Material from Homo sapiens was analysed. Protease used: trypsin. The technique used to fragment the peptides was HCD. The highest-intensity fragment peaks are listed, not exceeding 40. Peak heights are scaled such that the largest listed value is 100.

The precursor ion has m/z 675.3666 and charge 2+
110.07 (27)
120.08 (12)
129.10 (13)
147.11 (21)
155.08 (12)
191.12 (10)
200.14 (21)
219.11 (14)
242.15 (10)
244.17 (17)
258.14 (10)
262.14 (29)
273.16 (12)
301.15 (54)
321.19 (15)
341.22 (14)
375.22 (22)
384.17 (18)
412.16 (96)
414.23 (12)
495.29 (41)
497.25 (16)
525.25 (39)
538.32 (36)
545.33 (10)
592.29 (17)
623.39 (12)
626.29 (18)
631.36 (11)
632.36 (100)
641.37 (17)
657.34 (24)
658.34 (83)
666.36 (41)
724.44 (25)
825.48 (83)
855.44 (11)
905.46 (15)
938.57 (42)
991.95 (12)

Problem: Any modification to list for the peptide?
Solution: Yes. Mods: cyclisation to pyroglutamate on the N-terminus.

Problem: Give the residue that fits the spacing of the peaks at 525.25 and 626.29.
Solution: The residue mass of threonine (T) is 101.05, which matches the gap of 101.04.

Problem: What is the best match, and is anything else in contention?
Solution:
- (pyro)-QYHLTTKPGPPK - high

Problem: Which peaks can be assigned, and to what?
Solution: [(110.07, "Imm-H"), (129.10, "y1-H2O+"), (147.11, "y1+"), (155.08, "int PG"), (244.17, "y2+"), (341.22, "y3+"), (384.17, "a3+"), (412.16, "b3+"), (495.29, "y5+"), (497.25, "a4+"), (525.25, "b4+"), (538.32, "y10++"), (623.39, "y6+"), (626.29, "b5+"), (666.36, "p-H2O++"), (724.44, "y7+"), (825.48, "y8+"), (855.44, "b7+"), (938.57, "y9+")]

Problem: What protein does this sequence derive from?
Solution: Zinc finger CCHC domain-containing protein 7 (ZCCHC7, Q8N3Z6), residues 325 to 336.